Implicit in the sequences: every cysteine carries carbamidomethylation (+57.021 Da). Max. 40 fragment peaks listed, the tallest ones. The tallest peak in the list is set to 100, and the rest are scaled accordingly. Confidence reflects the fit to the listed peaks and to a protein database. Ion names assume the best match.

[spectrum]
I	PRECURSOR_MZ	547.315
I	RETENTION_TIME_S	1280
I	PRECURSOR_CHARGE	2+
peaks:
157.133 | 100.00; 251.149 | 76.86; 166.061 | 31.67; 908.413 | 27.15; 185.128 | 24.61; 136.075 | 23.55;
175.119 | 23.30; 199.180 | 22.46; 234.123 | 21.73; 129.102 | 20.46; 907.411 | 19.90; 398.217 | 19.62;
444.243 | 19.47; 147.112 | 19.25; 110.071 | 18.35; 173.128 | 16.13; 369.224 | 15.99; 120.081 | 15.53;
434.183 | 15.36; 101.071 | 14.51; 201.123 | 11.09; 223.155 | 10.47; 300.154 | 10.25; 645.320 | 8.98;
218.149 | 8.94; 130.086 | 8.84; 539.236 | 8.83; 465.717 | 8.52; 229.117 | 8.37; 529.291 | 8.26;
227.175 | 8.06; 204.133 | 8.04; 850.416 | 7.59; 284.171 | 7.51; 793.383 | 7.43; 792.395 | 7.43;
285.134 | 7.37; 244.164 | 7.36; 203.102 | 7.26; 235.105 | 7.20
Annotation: 147.112: y_1 +K, 284.171: y_2 +H, 227.175: b_2 +LL, 129.102: y_1-H2O, 130.086: y_1-NH3, 850.416: y_7-NH3, 199.180: a_2, 101.071: imm Q, 110.071: imm H
Candidate sequences:
1. LLQMNPIHK [60%]
Precursor neutral mass: 1092.615 Da

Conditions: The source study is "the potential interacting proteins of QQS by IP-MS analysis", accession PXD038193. The sample derives from Arabidopsis thaliana. Protein cleavage by trypsin. Mass spectrometer: LTQ. Fragmentation method: HCD.